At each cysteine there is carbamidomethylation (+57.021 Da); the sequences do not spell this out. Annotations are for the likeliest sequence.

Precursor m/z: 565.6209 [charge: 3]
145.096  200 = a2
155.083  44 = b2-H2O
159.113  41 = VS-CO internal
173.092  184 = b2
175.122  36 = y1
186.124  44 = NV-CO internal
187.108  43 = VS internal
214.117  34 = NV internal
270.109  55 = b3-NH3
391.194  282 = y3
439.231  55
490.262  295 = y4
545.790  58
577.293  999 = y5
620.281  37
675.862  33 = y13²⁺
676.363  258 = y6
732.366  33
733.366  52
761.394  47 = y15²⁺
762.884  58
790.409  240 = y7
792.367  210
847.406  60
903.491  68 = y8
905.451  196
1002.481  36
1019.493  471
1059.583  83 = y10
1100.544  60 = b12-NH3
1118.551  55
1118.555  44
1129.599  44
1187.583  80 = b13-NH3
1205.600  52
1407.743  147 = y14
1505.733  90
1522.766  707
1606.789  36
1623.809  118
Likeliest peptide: ATNGGPHGVINVSVSER isolated at M+1 (strong)
Modified residues: none | Calculated monoisotopic mass: 1692.8543 Da | Bond coverage: 11 of 16

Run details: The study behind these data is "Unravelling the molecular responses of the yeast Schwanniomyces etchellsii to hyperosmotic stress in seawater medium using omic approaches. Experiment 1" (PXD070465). Experimental condition: organism: Schwanniomyces etchellsii; strain: CECT 11406; material: yeast cells. The proteins underwent trypsin digestion. Acquisition instrument: TripleTOF 6600+.